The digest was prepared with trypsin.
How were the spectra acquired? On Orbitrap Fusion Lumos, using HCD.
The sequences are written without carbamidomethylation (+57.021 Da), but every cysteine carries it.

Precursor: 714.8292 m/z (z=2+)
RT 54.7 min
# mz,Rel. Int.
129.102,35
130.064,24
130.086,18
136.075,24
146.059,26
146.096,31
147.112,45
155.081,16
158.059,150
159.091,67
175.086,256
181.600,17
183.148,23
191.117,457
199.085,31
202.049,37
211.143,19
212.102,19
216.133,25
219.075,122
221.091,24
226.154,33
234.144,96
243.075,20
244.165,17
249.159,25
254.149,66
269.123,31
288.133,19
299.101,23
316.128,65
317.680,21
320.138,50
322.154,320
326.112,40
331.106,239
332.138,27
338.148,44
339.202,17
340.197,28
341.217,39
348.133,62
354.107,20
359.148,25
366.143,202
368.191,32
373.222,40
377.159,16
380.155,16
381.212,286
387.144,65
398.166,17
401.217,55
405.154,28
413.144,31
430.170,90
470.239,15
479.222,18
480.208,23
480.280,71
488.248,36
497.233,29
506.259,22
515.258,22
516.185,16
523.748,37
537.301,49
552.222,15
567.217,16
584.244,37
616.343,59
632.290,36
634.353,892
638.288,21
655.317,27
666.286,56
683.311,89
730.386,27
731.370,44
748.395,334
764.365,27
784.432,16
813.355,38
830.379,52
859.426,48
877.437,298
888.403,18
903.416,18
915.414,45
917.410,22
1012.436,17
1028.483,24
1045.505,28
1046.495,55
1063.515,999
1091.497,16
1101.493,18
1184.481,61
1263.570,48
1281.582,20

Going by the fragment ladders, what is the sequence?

Charge 2+ and m/z 714.8292 put the neutral mass of the precursor at 1427.644 Da.

Series: y; read from: C-terminus; start: water plus a proton (19.018):
y1 147.112: +128.094 = K
y2 234.144: +87.032 = S
y3 381.212: +147.068 = F
y4 480.280: +99.068 = V
y5 537.301: +57.021 = G
y6 634.353: +97.052 = P
y7 748.395: +114.042 = N
y8 877.437: +129.042 = E
y9 1063.515: +186.078 = W
y(n) 1281.582: +218.067 = maybe A + M(+15.99), or M + S; order not shown
Step from the final y ion to the whole peptide (MH+): 147.07 = F

b series, read from the N-terminus, starting from a proton (1.007):
b(n) 366.143: +365.136 = a gap, left open
b(n) 552.222: +186.079 = W

Sequence with mass gaps: F[gap 218.067]WENPGVFSK.

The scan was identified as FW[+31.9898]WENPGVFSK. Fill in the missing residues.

218.067 Da is W[+31.9898], whose residues add up to 218.069.
The whole peptide comes to 1427.651 Da, against 1427.644 measured.

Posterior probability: 90%
Assigned peaks:
- 147.112: y1
- 234.144: y2
- 381.212: y3
- 480.280: y4
- 537.301: y5
- 634.353: y6
- 317.680: y6 2+
- 748.395: y7
- 877.437: y8
- 1063.515: y9
- 1281.582: y10
- 366.143: b2
- 552.222: b3
- 129.102: y1-H2O
- 130.086: y1-NH3
- 216.133: y2-H2O
- 616.343: y6-H2O
- 730.386: y7-H2O
- 731.370: y7-NH3
- 859.426: y8-H2O
- 1045.505: y9-H2O
- 1046.495: y9-NH3
- 523.748: y9-NH3 2+
- 1263.570: y10-H2O
- 632.290: y10-H2O 2+
- 348.133: b2-H2O
- 338.148: a2
- 155.081: int(PG)
- 212.102: int(NP)
- 254.149: int(PGV)
- 269.123: int(NPG)
- 288.133: int(WE-CO)
- 316.128: int(WE)
- 368.191: int(NPGV)
- 377.159: int(W[+31.9898]W-CO)
- 398.166: int(ENPG)
- 401.217: int(PGVF)
- 405.154: int(W[+31.9898]W)
- 430.170: int(WEN)
- 488.248: int(PGVFS)
- 159.091: imm W